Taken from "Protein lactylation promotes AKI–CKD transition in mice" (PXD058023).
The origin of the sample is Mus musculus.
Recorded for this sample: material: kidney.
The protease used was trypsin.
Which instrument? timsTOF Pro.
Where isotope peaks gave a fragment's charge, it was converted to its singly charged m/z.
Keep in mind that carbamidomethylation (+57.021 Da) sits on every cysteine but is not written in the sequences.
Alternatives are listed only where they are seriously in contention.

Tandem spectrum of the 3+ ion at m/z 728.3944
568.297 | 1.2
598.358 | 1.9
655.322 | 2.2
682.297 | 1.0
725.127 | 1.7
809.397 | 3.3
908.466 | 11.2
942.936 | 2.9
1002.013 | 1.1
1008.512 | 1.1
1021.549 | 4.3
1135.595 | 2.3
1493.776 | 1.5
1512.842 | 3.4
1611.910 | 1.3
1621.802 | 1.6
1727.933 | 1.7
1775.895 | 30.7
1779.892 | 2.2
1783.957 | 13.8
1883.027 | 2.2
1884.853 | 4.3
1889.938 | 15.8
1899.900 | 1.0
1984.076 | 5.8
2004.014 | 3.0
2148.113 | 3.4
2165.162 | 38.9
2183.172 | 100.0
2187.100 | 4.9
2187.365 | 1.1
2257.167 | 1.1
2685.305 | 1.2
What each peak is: y13 at 1512.842, y14 at 1611.910, y16 at 1783.957, y17 at 1883.027, y18 at 1984.076, parent at 2183.172
Sequence: QATVGDVNTDRPGLLDLK(hib)GK
Match confidence: 0.30
Other possibilities: QATVGDVNTDRPGLLDLKGK(hib) (confidence 0.05)
The doubt is over which residue is modified.